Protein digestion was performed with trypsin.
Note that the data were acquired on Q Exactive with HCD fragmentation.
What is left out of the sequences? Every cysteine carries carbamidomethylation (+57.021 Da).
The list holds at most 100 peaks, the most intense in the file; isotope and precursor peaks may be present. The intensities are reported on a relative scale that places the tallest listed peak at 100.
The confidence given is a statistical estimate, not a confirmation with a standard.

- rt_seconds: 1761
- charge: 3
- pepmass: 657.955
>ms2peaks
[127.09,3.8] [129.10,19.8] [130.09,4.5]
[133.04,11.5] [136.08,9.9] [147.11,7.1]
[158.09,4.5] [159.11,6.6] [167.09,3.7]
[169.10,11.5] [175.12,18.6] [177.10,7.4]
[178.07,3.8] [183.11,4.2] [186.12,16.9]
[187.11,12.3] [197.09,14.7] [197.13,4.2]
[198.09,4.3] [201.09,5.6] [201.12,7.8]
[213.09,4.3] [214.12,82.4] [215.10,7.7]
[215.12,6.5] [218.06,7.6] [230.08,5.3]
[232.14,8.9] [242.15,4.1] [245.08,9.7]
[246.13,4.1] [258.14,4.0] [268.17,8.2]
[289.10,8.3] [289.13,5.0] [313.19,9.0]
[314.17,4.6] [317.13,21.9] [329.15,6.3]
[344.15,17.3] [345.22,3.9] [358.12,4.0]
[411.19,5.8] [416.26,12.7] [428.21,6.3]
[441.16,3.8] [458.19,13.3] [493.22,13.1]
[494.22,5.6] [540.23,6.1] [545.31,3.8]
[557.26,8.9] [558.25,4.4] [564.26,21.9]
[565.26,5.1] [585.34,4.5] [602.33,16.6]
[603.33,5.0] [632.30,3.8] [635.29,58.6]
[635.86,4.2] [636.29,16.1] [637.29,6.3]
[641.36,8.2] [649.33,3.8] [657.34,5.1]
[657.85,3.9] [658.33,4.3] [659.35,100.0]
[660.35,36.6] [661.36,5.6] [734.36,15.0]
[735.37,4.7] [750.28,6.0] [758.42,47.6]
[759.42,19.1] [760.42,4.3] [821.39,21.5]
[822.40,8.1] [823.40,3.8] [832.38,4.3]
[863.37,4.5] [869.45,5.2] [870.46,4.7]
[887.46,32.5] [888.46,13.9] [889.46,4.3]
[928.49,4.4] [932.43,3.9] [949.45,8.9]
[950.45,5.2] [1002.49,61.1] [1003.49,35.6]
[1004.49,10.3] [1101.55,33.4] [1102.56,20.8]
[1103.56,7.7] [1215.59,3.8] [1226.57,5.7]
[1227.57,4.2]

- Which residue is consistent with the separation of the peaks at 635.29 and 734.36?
  The peaks are 99.07 apart, matching valine (V) with residue mass 99.07.

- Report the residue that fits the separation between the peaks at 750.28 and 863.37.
  Taking the difference yields 113.09, in agreement with leucine or isoleucine (L/I), residue mass 113.08.

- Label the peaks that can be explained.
  m/z 133.04: a1
m/z 158.09: y1-17
m/z 175.12: y1
m/z 218.06: b2
m/z 242.15: int. VAA
m/z 258.14: int. SGL
m/z 289.13: a3
m/z 317.13: b3
m/z 493.22: y4
m/z 494.22: y4 isotope
m/z 564.26: y5
m/z 565.26: y5 isotope
m/z 635.29: y6
m/z 734.36: y7
m/z 735.37: y7 isotope
m/z 750.28: b8
m/z 821.39: y8
m/z 822.40: y8 isotope
m/z 823.40: y8 2nd isotope
m/z 863.37: b9
m/z 932.43: y9-17
m/z 949.45: y9
m/z 950.45: y9 isotope

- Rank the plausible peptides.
  - CGVMASSGLCQSVAASCAR: very high

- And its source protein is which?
  Microfibrillar-associated protein 2 (MFAP2, P55001), residues 160 to 178.

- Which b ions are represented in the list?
  b2, b3, b8 and b9.